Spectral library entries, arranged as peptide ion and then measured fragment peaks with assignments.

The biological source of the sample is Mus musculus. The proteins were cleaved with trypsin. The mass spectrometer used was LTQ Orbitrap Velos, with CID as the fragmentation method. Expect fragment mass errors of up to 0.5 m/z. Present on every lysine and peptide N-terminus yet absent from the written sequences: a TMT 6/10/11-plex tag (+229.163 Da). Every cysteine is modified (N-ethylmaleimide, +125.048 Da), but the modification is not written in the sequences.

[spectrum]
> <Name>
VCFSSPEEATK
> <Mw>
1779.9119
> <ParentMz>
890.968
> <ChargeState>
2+
Product m/z,Rel. Int.,assignment
301.35,15,a1+
329.22,28,b1+
376.24,20,y1+
477.33,24,y2+
548.35,43,y3+
557.24,27,b2+
659.43,10,y4-H2O+
676.51,19,
677.38,27,y4+
678.30,9,y4+ isotope
704.24,27,b3+
705.10,10,b3+ isotope
734.73,7,
791.43,46,b4+
792.45,8,b4+ isotope
811.36,11,
813.77,16,
814.68,10,
848.55,12,
850.24,16,
859.74,14,
860.54,21,
867.97,15,
869.01,25,
869.80,15,
873.08,26,
874.25,11,
875.92,15,
878.47,55,b5+
881.01,10,
882.03,39,prec-H2O++
883.04,22,
903.51,90,y6+
904.56,7,y6+ isotope
905.55,8,
990.48,47,y7+
991.55,8,y7+ isotope
1059.55,8,y8-H2O+
1077.47,52,y8+
1078.44,10,y8+ isotope
1104.41,30,b7+
1105.48,6,b7+ isotope
1106.33,7,
1224.60,32,y9+
1225.74,8,y9+ isotope
1233.49,55,b8+
1234.50,9,b8+ isotope
1256.74,7,
1304.56,42,b9+
1405.55,25,b10+
1423.78,13,
1434.67,6,y10-H2O+
1452.61,100,y10+
1453.70,9,y10+ isotope
1454.56,18,
1551.68,33,
1608.83,8,
1622.73,13,
1623.81,45,
1624.63,36,
1625.67,61,
1626.75,44,
1627.71,17,
1628.76,9,
ID confidence: very high, 99%

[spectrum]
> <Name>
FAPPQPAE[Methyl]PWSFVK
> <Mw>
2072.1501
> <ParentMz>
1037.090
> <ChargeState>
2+
Product m/z,Rel. Int.,assignment
349.24,3,a1+
376.27,6,y1+
377.21,8,b1+
420.28,4,a2+
448.26,22,b2+
449.36,10,
709.54,4,y4+
765.26,5,
770.43,12,b5+
771.48,9,
813.35,20,y12++
813.98,100,
815.70,3,
849.28,9,y13++ or b6-H2O+
923.15,3,
938.45,5,b7+
945.35,3,
958.13,5,
973.45,36,
974.45,11,
975.64,4,
990.96,4,
992.51,24,y6+
993.56,23,
994.55,6,
998.11,5,
1002.16,5,
1005.37,3,
1014.59,4,
1016.12,4,
1017.18,7,
1019.60,4,
1020.54,3,
1027.86,3,
1081.54,9,b8+
1082.51,13,
1097.13,3,
1135.60,3,y7+
1136.74,6,
1147.36,3,
1156.38,5,
1190.65,3,
1201.31,4,
1207.58,3,
1238.67,3,
1251.54,4,
1303.74,18,y9+
1304.67,30,
1305.70,7,
1306.73,3,
1355.19,4,
1365.69,3,
1432.78,4,
1452.76,4,
1528.81,5,y11+
1529.75,12,
1625.84,14,y12+
1626.84,54,
1627.85,10,
1628.93,4,
1697.88,11,b13+
1698.83,9,b13+ isotope
1916.86,4,
1917.75,3,
ID confidence: high, 90%